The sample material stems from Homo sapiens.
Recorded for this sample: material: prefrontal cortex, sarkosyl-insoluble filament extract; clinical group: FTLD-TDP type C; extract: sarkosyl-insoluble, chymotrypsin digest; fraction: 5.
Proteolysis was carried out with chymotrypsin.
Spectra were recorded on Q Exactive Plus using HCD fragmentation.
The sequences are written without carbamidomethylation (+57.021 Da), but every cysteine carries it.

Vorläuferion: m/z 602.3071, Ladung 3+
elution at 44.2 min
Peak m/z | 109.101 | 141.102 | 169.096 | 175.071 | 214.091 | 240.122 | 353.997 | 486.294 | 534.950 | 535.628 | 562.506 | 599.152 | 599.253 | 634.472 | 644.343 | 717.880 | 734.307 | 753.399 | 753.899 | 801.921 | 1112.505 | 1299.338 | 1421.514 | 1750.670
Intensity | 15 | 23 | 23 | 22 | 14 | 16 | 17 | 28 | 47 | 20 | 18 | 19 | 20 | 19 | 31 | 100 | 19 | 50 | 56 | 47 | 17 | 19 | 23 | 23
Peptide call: DSPAFSNDVIRKRHY - probable, 90%
Backbone bonds with an ion: 5 of 14
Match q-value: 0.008
Protein: IQ motif and SEC7 domain-containing protein 1 (IQSEC1, Q6DN90)
Residues: 514-528
Measured neutral mass: 1803.899 Da
Fragment ions: 141.102 -> int. PA-CO, 169.096 -> int. PA, 175.071 -> a_2, 486.294 -> y_7^2+, 534.950 -> y_13^3+, 644.343 -> y_10^2+, 717.880 -> y_11^2+, 753.399 -> y_12^2+, 753.899 -> y_12^2+ 13C, 801.921 -> y_13^2+